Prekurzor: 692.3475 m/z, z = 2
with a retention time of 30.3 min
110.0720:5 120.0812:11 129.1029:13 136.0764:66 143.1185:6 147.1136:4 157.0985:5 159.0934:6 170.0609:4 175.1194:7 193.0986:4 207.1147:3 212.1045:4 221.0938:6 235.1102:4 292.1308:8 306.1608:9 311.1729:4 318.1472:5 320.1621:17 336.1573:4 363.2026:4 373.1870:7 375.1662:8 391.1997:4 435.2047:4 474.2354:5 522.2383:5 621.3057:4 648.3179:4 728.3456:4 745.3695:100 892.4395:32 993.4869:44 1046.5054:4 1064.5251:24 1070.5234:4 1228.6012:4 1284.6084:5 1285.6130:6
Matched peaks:
175.1194	y1 +R
306.1608	y2 +M
435.2047	y3 +E
648.3179	y5 +NV
745.3695	y6 +P
373.1870	y6^2
892.4395	y7 +F
993.4869	y8 +T
1064.5251	y9 +A
1284.6084	y11 +GY
157.0985	b2 +VG
320.1621	b3 +Y
391.1997	b4 +A
728.3456	y6-NH3
1046.5054	y9-H2O
474.2354	b5-H2O
621.3057	b6-H2O
129.1029	a2
363.2026	a4
193.0986	int GY-CO
207.1147	int YA-CO
212.1045	int PN
221.0938	int GY
235.1102	int YA
292.1308	int GYA
311.1729	int PNV
318.1472	int YAT-H2O
336.1573	int YAT
120.0812	imm F
136.0764	imm Y
1285.6130	y11 13C
Sequence: VGYATFPNVEMR
Probability correct: 0.99
Other possibilities: n/a
Modified residues: none
Formula: C62H94N16O18S
Precursor error: +11.0 ppm
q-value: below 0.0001
Protein: Indole-3-pyruvate decarboxylase (C3Y92_12130, A0A4P6HMI1)
Order taken from the database: N8-V9

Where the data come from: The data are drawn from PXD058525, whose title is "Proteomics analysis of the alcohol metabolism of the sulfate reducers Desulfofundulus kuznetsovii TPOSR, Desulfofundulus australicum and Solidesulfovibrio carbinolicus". Experimental condition: material: cells; genotype: wild type; treatment: electron donor: methanol; dose: 20 mM; medium: sulfate basal medium with cobalt and vitamin B12; time: mid-exponential phase. The peptides result from digestion with trypsin. Acquired on Orbitrap Exploris 480 with HCD.